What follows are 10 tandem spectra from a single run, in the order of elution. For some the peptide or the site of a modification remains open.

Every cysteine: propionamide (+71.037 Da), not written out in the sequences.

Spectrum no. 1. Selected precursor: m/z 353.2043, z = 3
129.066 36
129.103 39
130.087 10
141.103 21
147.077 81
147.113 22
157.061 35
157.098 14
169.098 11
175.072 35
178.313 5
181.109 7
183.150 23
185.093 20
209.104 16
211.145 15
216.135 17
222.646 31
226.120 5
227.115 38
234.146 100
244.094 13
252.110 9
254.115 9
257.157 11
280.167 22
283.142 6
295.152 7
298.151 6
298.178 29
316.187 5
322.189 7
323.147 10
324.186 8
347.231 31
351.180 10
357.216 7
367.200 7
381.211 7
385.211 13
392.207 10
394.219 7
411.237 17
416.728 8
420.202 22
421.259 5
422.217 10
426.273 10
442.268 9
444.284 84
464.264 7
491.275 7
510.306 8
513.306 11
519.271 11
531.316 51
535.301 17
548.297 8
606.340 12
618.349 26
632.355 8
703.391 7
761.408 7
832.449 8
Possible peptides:
  KPAGGHVLAHA (fairly confident)
Matched peaks:
m/z 227.12: y2
m/z 280.17: b3-NH3
m/z 411.24: b5
m/z 209.10: y2-H2O
m/z 169.10: b4-NH3²⁺
m/z 548.30: b6
m/z 510.31: y5
m/z 324.19: b7²⁺
m/z 832.45: y9
m/z 416.73: y9²⁺
m/z 761.41: y8
m/z 381.21: y8²⁺
m/z 298.15: y3

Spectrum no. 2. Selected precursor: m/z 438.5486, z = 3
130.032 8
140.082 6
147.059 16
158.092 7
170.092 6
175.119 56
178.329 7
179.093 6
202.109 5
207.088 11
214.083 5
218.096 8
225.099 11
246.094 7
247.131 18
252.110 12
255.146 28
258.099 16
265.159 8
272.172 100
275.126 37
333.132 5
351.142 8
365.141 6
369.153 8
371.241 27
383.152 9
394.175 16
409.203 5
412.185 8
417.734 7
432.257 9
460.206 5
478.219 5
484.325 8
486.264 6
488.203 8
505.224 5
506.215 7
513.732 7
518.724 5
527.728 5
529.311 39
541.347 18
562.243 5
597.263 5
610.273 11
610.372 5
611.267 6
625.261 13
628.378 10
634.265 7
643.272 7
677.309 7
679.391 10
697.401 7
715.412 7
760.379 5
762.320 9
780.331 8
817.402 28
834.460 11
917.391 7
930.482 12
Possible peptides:
  HNMLGGCPKER at M+1 (confident)
Matched peaks:
m/z 175.12: y1
m/z 529.31: y4
m/z 817.40: y7
m/z 252.11: b2
m/z 930.48: y8
m/z 610.27: b6
m/z 383.15: b3
m/z 432.26: y3
m/z 265.16: y4²⁺
m/z 158.09: y1-NH3
m/z 365.14: b3-H2O
m/z 409.20: y7²⁺
m/z 760.38: y6
m/z 478.22: b4-H2O

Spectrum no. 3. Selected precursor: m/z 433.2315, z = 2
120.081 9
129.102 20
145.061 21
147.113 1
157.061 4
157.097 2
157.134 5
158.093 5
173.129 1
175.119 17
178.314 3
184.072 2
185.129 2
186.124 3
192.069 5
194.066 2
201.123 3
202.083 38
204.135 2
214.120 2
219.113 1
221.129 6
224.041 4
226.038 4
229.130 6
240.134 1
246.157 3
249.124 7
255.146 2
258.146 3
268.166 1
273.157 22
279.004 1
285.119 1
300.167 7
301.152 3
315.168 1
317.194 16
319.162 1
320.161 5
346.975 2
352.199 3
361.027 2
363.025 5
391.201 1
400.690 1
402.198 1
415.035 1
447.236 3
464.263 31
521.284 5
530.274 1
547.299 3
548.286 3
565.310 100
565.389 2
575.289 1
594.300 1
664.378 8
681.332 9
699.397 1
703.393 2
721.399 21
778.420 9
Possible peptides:
  SGGVTFAAR (confident)
Matched peaks:
m/z 565.31: y5
m/z 202.08: b3
m/z 464.26: y4
m/z 273.16: a4
m/z 145.06: b2
m/z 721.40: y7
m/z 129.10: int. GV-CO
m/z 175.12: y1
m/z 317.19: y3
m/z 778.42: y8
m/z 120.08: Imm-F
m/z 664.38: y6
m/z 249.12: int. TF
m/z 300.17: y3-NH3
m/z 229.13: y2-NH3
m/z 221.13: int. TF-CO
m/z 320.16: int. TFA
m/z 158.09: y1-NH3
m/z 301.15: b4
m/z 246.16: y2
m/z 548.29: y5-NH3
m/z 447.24: y4-NH3
m/z 201.12: int. VT
m/z 258.15: int. GVT
m/z 547.30: y5-H2O
m/z 352.20: y7-H2O²⁺
m/z 184.07: b3-H2O
m/z 157.10: int. GV
m/z 214.12: int. GGV
m/z 703.39: y7-H2O
m/z 315.17: int. GGVT
m/z 391.20: int. TFAA
m/z 219.11: int. FA
m/z 402.20: b5
m/z 173.13: int. VT-CO
m/z 240.13: int. GVT-H2O

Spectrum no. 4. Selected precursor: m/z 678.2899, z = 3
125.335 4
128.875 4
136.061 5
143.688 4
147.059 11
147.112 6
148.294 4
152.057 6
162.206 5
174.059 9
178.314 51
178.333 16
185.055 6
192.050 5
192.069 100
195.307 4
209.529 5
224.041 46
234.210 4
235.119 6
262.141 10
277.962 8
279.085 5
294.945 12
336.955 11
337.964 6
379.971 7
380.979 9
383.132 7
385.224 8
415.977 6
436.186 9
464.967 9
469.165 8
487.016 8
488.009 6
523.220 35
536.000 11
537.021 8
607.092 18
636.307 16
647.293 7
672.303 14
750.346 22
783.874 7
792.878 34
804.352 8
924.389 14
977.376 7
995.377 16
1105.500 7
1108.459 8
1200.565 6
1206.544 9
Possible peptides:
  DDQNPHSSNICNISCDK at M+1 (confident)
Matched peaks:
m/z 523.22: y4
m/z 750.35: y6
m/z 995.38: b9
m/z 636.31: y5
m/z 924.39: y7
m/z 262.14: y2
m/z 436.19: y3
m/z 1108.46: b10
m/z 977.38: b9-H2O
m/z 147.11: y1

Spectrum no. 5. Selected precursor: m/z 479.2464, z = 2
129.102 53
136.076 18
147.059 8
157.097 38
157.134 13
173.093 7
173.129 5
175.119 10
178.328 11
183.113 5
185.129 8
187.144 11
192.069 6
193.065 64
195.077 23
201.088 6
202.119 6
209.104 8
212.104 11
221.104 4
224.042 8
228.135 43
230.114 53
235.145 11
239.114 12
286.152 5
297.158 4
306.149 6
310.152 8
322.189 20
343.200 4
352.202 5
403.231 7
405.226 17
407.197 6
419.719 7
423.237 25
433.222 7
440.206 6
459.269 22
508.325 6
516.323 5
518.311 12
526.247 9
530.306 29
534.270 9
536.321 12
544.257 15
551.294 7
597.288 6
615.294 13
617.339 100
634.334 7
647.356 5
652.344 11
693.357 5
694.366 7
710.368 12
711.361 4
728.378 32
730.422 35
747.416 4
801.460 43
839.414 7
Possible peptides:
  TQLAHTLC (confident)
Matched peaks:
m/z 193.07: y1
m/z 230.11: b2
m/z 728.38: y6
m/z 423.24: int. LAHT
m/z 322.19: int. LAH
m/z 544.26: y4
m/z 615.29: y5
m/z 710.37: y6-H2O
m/z 212.10: b2-H2O
m/z 652.34: b6
m/z 534.27: b5-NH3
m/z 526.25: y4-H2O
m/z 310.15: int. AHT
m/z 839.41: y7-NH3
m/z 419.72: y7-H2O²⁺
m/z 634.33: b6-H2O
m/z 551.29: b5
m/z 597.29: y5-H2O
m/z 306.15: y2
m/z 407.20: y3
m/z 202.12: a2
m/z 352.20: int. HTL
m/z 343.20: b3
m/z 747.42: b7-H2O

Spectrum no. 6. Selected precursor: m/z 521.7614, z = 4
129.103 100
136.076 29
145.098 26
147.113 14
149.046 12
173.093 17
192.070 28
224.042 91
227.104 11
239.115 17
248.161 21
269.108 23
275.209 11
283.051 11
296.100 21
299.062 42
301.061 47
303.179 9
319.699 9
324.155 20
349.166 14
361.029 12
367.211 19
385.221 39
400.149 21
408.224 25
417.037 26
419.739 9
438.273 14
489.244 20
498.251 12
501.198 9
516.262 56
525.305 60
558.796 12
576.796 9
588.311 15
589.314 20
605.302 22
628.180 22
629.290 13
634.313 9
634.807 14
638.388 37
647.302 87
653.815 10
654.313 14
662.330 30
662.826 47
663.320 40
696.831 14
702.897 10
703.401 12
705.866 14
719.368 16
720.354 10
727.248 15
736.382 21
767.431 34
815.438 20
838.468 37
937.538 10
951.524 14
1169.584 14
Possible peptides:
  KLQEAGIHTCN(deam)GLMMHTK (leaning)
Matched peaks:
m/z 129.10: y1-H2O
m/z 647.30: y5
m/z 516.26: y4
m/z 662.83: b12²⁺
m/z 385.22: y3
m/z 400.15: int. MMH
m/z 248.16: y2
m/z 324.16: y5²⁺
m/z 367.21: y3-H2O
m/z 719.37: b13²⁺
m/z 654.31: b12-NH3²⁺
m/z 147.11: y1
m/z 629.29: y5-H2O
m/z 498.25: y4-H2O
m/z 653.82: b12-H2O²⁺
m/z 634.31: b11²⁺
m/z 501.20: int. MMHT
m/z 576.80: b10²⁺

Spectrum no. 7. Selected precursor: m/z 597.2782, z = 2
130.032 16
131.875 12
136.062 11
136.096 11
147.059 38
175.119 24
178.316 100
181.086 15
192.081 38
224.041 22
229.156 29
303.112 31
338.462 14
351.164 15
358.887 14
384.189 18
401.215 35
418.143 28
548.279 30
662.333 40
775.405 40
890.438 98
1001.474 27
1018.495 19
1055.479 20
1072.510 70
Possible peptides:
  CQDINFPER at M+1 (confident)
Matched peaks:
m/z 890.44: y7
m/z 775.41: y6
m/z 662.33: y5
m/z 147.06: a1
m/z 401.22: y3
m/z 303.11: b2
m/z 548.28: y4
m/z 418.14: b3
m/z 1001.47: y8-NH3
m/z 175.12: y1
m/z 1018.50: y8
m/z 384.19: y3-NH3

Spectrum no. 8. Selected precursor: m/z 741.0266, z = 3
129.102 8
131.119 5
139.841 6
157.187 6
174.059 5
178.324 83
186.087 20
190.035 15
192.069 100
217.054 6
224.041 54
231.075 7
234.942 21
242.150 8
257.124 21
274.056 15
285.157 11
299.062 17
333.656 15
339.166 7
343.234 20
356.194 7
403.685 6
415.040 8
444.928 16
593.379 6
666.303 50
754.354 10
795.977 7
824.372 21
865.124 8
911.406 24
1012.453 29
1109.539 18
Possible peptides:
  ANAVLLHSCEVTSGTPGCYR at M+1 (fairly confident)
Matched peaks:
m/z 666.30: y5
m/z 1012.45: y9
m/z 911.41: y8
m/z 824.37: y7
m/z 257.12: b3
m/z 186.09: b2
m/z 1109.54: b10
m/z 333.66: y5²⁺
m/z 285.16: int. NAV
m/z 339.17: b4-NH3
m/z 356.19: b4
m/z 403.69: y7-H2O²⁺

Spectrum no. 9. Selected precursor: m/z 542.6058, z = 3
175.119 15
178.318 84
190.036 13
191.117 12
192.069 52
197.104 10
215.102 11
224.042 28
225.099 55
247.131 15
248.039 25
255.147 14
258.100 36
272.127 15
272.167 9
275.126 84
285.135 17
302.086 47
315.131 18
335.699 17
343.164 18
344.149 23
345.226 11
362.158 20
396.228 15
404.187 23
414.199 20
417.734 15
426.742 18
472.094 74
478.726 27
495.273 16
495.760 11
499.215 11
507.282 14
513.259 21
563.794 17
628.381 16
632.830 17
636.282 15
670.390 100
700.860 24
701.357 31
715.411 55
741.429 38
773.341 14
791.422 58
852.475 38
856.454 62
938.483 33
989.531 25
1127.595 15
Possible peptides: unknown

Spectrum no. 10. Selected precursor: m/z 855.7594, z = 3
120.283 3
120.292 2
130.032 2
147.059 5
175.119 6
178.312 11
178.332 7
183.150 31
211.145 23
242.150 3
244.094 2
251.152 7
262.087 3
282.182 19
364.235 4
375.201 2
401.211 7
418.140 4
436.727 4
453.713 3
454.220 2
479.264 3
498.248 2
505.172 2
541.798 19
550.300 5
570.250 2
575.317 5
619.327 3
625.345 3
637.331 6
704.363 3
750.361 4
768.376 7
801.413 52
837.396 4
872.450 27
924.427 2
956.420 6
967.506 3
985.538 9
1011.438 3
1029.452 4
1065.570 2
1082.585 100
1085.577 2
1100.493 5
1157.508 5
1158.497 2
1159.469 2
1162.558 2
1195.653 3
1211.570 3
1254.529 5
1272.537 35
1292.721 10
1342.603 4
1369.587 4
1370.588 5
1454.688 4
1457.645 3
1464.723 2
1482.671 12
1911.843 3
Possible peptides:
  IHLDASMSCAGDPIPLAPETVAER at M+1 (confident)
Matched peaks:
m/z 1082.59: y10
m/z 801.41: y7
m/z 1272.54: b12
m/z 183.15: int. PI-CO
m/z 872.45: y8
m/z 211.15: int. PI
m/z 541.80: y10²⁺
m/z 282.18: int. PLA
m/z 1482.67: b14
m/z 1292.72: y12
m/z 985.54: y9
m/z 251.15: b2
m/z 768.38: b7
m/z 401.21: y7²⁺
m/z 175.12: y1
m/z 637.33: b6
m/z 1254.53: b12-H2O
m/z 575.32: y5
m/z 1157.51: b11
m/z 1370.59: b13 iso1
m/z 1100.49: b10
m/z 550.30: b5
m/z 837.40: b8-H2O
m/z 750.36: b7-H2O
m/z 1369.59: b13
m/z 1029.45: b9
m/z 364.24: b3
m/z 1454.69: a14
m/z 418.14: int. CAGD
m/z 436.73: y8²⁺
m/z 1011.44: b9-H2O
m/z 619.33: b6-H2O
m/z 479.26: b4
m/z 704.36: y6
m/z 262.09: int. SC
m/z 570.25: b11-H2O²⁺
m/z 375.20: y3
m/z 1065.57: y10-NH3
m/z 244.09: int. AGD

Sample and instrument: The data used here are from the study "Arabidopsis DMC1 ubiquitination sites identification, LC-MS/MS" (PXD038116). In vitro ubiquitinated recombinant DMC1 reduced with DTT, alkylated with acrylamide, FASP trypsin digestion; nanoLC (EASY-nLC 1200, C18) on Orbitrap Fusion Lumos, data-dependent HCD MS/MS. Sample conditions: organism: Arabidopsis thaliana; material: recombinant DMC1 protein purified from Escherichia coli; treatment: in vitro ubiquitination assay. The proteins were cleaved with trypsin. Note that the instrument was Orbitrap Fusion Lumos.